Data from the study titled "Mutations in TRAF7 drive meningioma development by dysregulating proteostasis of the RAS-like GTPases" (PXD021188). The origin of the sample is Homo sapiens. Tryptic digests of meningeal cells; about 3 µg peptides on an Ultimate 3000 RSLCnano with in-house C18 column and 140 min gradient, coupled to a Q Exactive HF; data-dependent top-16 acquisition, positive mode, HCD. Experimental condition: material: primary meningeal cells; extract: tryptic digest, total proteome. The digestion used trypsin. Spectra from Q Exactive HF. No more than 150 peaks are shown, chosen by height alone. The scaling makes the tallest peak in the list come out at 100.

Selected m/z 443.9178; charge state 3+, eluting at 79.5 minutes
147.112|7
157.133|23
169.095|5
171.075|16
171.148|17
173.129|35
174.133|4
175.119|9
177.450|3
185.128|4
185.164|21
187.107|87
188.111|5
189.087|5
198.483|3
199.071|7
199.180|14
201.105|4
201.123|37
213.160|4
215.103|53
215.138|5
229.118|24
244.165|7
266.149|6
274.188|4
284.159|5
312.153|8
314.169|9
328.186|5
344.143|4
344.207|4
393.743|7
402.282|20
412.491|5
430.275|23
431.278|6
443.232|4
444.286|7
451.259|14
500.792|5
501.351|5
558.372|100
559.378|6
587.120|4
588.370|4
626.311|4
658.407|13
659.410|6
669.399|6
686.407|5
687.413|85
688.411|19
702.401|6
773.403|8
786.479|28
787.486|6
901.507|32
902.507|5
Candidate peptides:
* ESIVDVEGVVRK: 0.99
Modifications: none; Calculated monoisotopic mass: 1328.7300 Da; Error: +1.2 ppm; Share of listed intensity explained: 75%; Backbone bonds with an ion: 8 of 11; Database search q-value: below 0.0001; Protein match: Aspartate--tRNA ligase, cytoplasmic (DARS1, P14868); Neutral mass: 1328.732 Da; Order not shown by the fragments: E1-I3, V10-R11
Fragment annotation: 147.112 y1+ | 173.129 int(SI-CO) | 174.133 int(SI-CO) M+1 | 185.164 int(IV-CO) | 187.107 int(VD-CO) | 188.111 int(VD-CO) M+1 | 189.087 a2+ | 199.071 b2-H2O+ | 201.123 int(SI) | 213.160 int(IV) | 215.103 int(VD) | 229.118 int(VE) | 312.153 b3-H2O+ | 314.169 int(VDV) | 328.186 int(IVD) | 344.143 int(DVE) | 344.207 y6++ | 393.743 y7++ | 402.282 y3+ | 451.259 y8++ | 500.792 y9++ | 501.351 y4+ | 558.372 y5+ | 559.378 y5+ M+1 | 669.399 y6-H2O+ | 687.413 y6+ | 688.411 y6+ M+1 | 786.479 y7+ | 787.486 y7+ M+1 | 901.507 y8+ | 902.507 y8+ M+1